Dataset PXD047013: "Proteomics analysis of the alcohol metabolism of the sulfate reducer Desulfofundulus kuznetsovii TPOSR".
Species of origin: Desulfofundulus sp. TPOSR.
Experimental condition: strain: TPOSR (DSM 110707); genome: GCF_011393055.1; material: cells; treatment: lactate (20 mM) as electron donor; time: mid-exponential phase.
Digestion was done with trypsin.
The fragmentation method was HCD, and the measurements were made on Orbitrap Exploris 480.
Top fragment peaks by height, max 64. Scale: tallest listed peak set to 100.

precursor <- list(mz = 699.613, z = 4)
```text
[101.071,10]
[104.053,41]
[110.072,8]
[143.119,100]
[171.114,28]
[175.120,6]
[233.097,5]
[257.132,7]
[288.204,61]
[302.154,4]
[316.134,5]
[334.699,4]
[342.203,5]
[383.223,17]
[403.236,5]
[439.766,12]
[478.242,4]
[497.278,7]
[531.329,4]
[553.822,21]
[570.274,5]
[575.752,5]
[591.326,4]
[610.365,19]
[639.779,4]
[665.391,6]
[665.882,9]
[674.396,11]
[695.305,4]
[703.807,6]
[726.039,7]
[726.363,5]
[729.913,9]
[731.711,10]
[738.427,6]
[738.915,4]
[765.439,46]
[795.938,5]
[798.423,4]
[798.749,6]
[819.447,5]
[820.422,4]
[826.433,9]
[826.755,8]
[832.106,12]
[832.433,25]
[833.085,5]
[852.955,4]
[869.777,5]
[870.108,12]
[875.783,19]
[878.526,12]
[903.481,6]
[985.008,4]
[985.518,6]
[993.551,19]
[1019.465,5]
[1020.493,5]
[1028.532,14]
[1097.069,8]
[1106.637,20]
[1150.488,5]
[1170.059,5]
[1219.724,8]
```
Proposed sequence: GLMTTVHSYTNDQQILDLPHKDLR [confident]
Theoretical neutral mass: 2794.4072 Da
Matched intensity: 82%
Precursor neutral mass: 2794.423 Da
Peak annotations: 101.071 (immonium Q), 104.053 (immonium M), 110.072 (immonium H), 143.119 (a(2)), 171.114 (b(2)), 175.120 (y(1)), 233.097 (int(MT)), 288.204 (y(2)), 302.154 (b(3)), 334.699 (y(5) 2+), 342.203 (int(ILD)), 383.223 (y(6) 2+), 403.236 (y(3)), 439.766 (y(7) 2+), 478.242 (int(PHKD)), 497.278 (y(8) 2+), 531.329 (y(4)), 553.822 (y(9) 2+), 591.326 (int(PHKDL)), 610.365 (y(10) 2+), 665.391 (y(11)-H2O 2+), 665.882 (y(11)-NH3 2+), 674.396 (y(11) 2+), 729.913 (y(12)-NH3 2+), 731.711 (y(18) 3+), 738.427 (y(12) 2+), 765.439 (y(6)), 795.938 (y(13) 2+), 798.423 (y(20) 3+), 832.106 (y(21) 3+), 832.433 (y(21) 3+ M+1), 852.955 (y(14) 2+), 875.783 (y(22) 3+), 878.526 (y(7)), 903.481 (y(15) 2+), 985.008 (y(16) 2+), 993.551 (y(8)), 1028.532 (y(17) 2+), 1097.069 (y(18) 2+), 1106.637 (y(9)), 1219.724 (y(10))